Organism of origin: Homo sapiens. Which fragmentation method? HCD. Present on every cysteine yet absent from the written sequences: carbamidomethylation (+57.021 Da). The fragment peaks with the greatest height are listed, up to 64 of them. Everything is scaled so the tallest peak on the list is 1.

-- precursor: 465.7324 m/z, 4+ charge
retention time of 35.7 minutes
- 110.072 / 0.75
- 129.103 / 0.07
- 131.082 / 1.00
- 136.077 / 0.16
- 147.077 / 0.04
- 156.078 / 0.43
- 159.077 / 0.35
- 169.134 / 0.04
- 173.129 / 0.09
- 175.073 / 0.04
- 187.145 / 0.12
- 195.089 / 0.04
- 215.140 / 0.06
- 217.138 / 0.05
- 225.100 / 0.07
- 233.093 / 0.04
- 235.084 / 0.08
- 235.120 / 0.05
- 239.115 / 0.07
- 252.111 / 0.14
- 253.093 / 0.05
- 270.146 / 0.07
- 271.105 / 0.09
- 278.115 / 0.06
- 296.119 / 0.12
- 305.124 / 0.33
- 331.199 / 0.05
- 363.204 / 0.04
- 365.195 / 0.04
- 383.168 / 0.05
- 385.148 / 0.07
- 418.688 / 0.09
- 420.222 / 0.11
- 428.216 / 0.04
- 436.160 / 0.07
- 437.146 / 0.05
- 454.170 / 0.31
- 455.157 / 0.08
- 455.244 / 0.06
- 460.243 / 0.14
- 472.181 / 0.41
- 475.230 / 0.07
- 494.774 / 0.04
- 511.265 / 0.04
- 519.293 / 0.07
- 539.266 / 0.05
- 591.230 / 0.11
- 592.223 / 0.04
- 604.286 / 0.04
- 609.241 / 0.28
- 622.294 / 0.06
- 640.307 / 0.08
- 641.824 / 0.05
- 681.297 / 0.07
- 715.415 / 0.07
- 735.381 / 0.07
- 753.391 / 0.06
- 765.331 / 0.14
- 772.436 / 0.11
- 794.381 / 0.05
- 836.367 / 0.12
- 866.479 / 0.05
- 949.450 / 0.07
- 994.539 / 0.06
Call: SASSLNHTILAGVHSNDH
Est. probability: 0.99
Molecular formula: C77H122N26O28
Precursor mass error: +4.5 ppm
Cleavages seen: 9 of 17
Organism: Homo sapiens
Residues the ladder does not order: S1-A2, S3-I9, G12-V13
Fragment annotation:
| m/z | ion |
|---|---|
| 110.072 | immonium H |
| 131.082 | a2+ |
| 147.077 | internal SS-CO |
| 156.078 | y1+ |
| 159.077 | b2+ |
| 175.073 | internal SS |
| 187.145 | internal TI-CO |
| 215.140 | internal TI |
| 225.100 | internal HS |
| 239.115 | internal HT |
| 252.111 | internal NH |
| 253.093 | y2-H2O+ |
| 271.105 | y2+ |
| 296.119 | y5-H2O++ |
| 305.124 | y5++ |
| 365.195 | internal LNH |
| 383.168 | y7++ |
| 385.148 | y3+ |
| 418.688 | y8++ |
| 428.216 | b5-H2O+ |
| 454.170 | y4-H2O+ |
| 455.157 | y4-NH3+ |
| 472.181 | y4+ |
| 475.230 | y9++ |
| 591.230 | y5-H2O+ |
| 609.241 | y5+ |
| 641.824 | y12-H2O++ |
| 765.331 | y7+ |
| 836.367 | y8+ |
| 949.450 | y9+ |